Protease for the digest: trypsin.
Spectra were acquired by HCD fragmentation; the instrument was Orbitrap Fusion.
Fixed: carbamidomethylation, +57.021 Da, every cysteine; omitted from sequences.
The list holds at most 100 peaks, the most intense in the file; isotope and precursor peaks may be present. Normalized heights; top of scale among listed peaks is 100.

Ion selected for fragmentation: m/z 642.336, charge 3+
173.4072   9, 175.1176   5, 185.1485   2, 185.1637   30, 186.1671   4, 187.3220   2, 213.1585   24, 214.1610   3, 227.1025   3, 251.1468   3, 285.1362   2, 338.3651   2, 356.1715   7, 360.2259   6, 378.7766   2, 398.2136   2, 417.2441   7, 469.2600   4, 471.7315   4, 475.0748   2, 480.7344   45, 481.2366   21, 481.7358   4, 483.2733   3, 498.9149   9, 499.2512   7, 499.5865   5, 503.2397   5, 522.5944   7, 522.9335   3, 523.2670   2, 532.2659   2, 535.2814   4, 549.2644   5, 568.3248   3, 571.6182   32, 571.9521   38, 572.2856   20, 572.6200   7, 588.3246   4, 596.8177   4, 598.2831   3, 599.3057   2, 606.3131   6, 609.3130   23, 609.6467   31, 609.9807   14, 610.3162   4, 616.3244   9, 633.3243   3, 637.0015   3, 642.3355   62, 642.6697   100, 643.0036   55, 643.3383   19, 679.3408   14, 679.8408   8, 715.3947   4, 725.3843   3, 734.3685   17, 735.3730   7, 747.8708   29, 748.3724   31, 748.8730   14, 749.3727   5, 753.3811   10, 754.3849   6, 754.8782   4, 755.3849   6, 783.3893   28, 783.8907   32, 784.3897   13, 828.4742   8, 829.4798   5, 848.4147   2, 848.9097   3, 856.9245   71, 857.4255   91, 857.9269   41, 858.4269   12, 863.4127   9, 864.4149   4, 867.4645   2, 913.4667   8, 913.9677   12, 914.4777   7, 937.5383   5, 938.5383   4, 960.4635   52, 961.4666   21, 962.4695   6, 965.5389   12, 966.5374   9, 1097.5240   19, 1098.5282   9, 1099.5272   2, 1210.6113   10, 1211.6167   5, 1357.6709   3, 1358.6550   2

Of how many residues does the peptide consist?
16 residues in total.

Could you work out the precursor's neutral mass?
1923.986 Da [(m/z − 1.00728) × 3].

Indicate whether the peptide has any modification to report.
None to report.

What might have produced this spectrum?
VLFAHFLHPETTDLER
Conf.: 99%

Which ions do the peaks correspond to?
y1: 175.1176
a2: 185.1637
a2 iso1: 186.1671
b2: 213.1585
b2 iso1: 214.1610
internal PE: 227.1025
internal HF: 285.1362
internal FAH: 356.1715
b3: 360.2259
y3: 417.2441
y8-18^2: 471.7315
y8^2: 480.7344
y8^2 iso1: 481.2366
y8^2 iso2: 481.7358
b8^2: 483.2733
internal FAHF: 503.2397
y13^3: 522.5944
y13^3 iso1: 522.9335
y13^3 iso2: 523.2670
y4: 532.2659
internal HFLH: 535.2814
y9^2: 549.2644
b5: 568.3248
y14^3: 571.6182
y14^3 iso1: 571.9521
y14^3 iso2: 572.2856
y14^3 iso3: 572.6200
y15^3: 609.3130
y15^3 iso1: 609.6467
y15^3 iso2: 609.9807
y15^3 iso3: 610.3162
y5: 633.3243
p^3: 642.3355
p^3 iso1: 642.6697
p^3 iso2: 643.0036
p^3 iso3: 643.3383
y11^2: 679.3408
y11^2 iso1: 679.8408
b6: 715.3947
y6: 734.3685
y6 iso1: 735.3730
y12^2: 747.8708
y12^2 iso1: 748.3724
y12^2 iso2: 748.8730
y12^2 iso3: 749.3727
y13^2: 783.3893
y13^2 iso1: 783.8907
y13^2 iso2: 784.3897
b7: 828.4742
b7 iso1: 829.4798
y14-17^2: 848.4147
y14-17^2 iso1: 848.9097
y14^2: 856.9245
y14^2 iso1: 857.4255
y14^2 iso2: 857.9269
y14^2 iso3: 858.4269
y7: 863.4127
y7 iso1: 864.4149
y15^2: 913.4667
y15^2 iso1: 913.9677
a8: 937.5383
a8 iso1: 938.5383
y8: 960.4635
y8 iso1: 961.4666
y8 iso2: 962.4695
b8: 965.5389
b8 iso1: 966.5374
y9: 1097.5240
y9 iso1: 1098.5282
y9 iso2: 1099.5272
y10: 1210.6113
y10 iso1: 1211.6167
y11: 1357.6709